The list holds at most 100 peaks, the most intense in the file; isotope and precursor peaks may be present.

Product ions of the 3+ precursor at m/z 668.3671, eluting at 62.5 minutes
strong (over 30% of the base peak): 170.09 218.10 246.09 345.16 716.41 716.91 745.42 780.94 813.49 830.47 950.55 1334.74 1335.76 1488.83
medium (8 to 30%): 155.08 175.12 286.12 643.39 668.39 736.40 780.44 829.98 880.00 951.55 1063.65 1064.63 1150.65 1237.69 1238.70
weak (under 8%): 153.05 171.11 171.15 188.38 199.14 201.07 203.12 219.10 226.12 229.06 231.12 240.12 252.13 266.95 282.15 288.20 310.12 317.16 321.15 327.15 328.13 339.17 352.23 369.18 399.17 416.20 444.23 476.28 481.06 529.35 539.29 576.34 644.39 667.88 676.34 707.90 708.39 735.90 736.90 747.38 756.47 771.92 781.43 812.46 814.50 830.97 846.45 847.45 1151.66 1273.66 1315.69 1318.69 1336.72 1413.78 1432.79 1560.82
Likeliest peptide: NMVVAGPPSSLHGLNLQLR, probability 99%
Molecular formula: C87H147N27O25S
Mass error: +0.6 ppm
Intensity explained: 55%
Bonds covered: 13 of 18
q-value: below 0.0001
Protein match: Fatty acid synthase subunit beta (SMACR_00840, A0A8S8ZKQ6)
Taxon: Sordaria macrospora
Neutral mass: 2002.079 Da
Marked peaks:
155.08 int(GP)
171.11 int(VA)
171.15 int(VV-28)
175.12 y(1)
199.14 int(VV)
203.12 int(MV-28)
218.10 a(2)
219.10 a(2) iso1
226.12 int(AGP)
229.06 b(2)-17
231.12 int(MV)
246.09 b(2)
252.13 int(GPP)
282.15 int(PPS)
288.20 y(2)
317.16 a(3)
327.15 b(3)-18
328.13 b(3)-17
339.17 int(GPPS)
345.16 b(3)
369.18 int(PPSS)
444.23 b(4)
529.35 y(4)
643.39 y(5)
644.39 y(5) iso1
707.90 y(13)-17^2
716.41 y(13)^2
736.40 y(14)-17^2
756.47 y(6)
771.92 y(15)-17^2
780.44 y(15)^2
813.49 y(7)
814.50 y(7) iso1
950.55 y(8)
951.55 y(8) iso1
1334.74 y(12)
1413.78 y(13)-18
1488.83 y(14)

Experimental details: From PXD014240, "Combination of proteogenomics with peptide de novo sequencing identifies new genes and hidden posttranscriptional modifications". The sample under study is from Sordaria macrospora. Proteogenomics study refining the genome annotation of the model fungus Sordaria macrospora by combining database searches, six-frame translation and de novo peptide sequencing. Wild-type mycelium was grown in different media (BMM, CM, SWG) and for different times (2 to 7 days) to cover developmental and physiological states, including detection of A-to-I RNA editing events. Sample conditions: strain: R19027 (wild type); genotype: wild type; genome: PRJNA391581; material: mycelium; time: 7 days; medium: BMM liquid medium; method: trypsin digestion, pH 8. Peptides were produced with trypsin as the protease.